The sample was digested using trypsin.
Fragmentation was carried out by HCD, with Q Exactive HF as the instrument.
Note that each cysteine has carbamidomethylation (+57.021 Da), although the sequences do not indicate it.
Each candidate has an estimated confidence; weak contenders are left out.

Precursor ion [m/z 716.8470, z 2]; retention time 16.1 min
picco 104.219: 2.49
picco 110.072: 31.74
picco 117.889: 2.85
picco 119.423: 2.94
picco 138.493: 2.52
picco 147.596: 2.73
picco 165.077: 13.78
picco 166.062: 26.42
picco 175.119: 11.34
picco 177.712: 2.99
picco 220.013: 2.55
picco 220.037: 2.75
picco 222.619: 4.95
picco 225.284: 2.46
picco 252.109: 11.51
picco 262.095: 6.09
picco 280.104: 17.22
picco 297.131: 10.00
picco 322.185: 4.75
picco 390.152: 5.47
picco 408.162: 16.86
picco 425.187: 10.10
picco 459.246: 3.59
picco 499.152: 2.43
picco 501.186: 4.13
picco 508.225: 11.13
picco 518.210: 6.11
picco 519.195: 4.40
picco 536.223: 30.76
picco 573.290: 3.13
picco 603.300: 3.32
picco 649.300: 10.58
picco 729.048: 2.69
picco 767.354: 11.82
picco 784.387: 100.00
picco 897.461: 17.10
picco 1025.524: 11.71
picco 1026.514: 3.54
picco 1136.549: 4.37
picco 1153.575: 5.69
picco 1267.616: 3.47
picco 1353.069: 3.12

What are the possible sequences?
  (fo)-HNQQIPNNHFR | high

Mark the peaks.
175.12: y1; 322.19: y2; 459.25: y3; 573.29: y4; 784.39: y6; 897.46: y7; 1025.52: y8; 1153.58: y9; 1267.62: y10; 166.06: b1; 280.10: b2; 408.16: b3; 536.22: b4; 649.30: b5; 767.35: y6-NH3; 1136.55: y9-NH3; 262.10: b2-H2O; 390.15: b3-H2O; 518.21: b4-H2O; 519.20: b4-NH3; 252.11: a2; 508.23: a4; 110.07: imm. H

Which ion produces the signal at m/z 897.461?
Identity of m/z 897.461: y7 - the last 7 residues (IPNNHFR), charge 1+.

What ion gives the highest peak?
m/z 784.387 is identified as y6, representing the last 6 residues (PNNHFR), charge 1+.

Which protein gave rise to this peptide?
60S ribosomal protein L13 (SMACR_12601, A0A8S8ZXY5), residues 5 to 15.

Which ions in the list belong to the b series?
b1, b2, b3, b4 and b5.